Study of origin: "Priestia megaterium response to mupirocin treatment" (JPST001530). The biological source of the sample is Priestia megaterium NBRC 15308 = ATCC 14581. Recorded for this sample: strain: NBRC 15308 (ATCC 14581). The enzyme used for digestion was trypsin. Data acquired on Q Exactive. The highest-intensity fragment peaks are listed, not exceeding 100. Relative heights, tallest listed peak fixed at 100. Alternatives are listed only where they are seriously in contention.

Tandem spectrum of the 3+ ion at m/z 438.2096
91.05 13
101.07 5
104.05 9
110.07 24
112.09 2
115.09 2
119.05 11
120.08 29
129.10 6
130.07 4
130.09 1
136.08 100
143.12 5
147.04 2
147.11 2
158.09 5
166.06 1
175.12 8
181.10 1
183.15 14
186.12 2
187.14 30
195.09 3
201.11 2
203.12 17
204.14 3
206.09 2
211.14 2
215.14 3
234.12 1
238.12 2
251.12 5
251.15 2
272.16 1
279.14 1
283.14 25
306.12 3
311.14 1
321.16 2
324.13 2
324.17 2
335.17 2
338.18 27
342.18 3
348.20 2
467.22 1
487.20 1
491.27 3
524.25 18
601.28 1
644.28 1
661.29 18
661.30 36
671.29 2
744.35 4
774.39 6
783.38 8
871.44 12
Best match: YFMPIHGEYR
Confidence: 98%
Close rivals: none
Modifications: none
Elemental formula: C62H85N15O15S
Precursor error: -0.0 ppm
Share of listed intensity explained: 67%
Bond coverage: 8 of 9
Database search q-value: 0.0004
Measured neutral mass: 1311.607 Da
Order not shown by the fragments: Y1-F2
Fragment ions: y1 (175.12) | y2 (338.18) | y3 (467.22) | y4 (524.25) | y5 (661.30) | y6 (774.39) | y7 (871.44) | b2 (311.14) | y1-NH3 (158.09) | y2-NH3 (321.16) | y5-NH3 (644.28) | a2 (283.14) | internal PI-CO (183.15) | internal HG (195.09) | internal PI (211.14) | internal IH (251.15) | internal HGE-H2O (306.12) | internal HGE (324.13) | internal MPI (342.18) | internal PIH (348.20) | internal HGEY (487.20) | imm. M (104.05) | imm. H (110.07) | imm. R-NH3 (112.09) | imm. F (120.08) | imm. Y (136.08)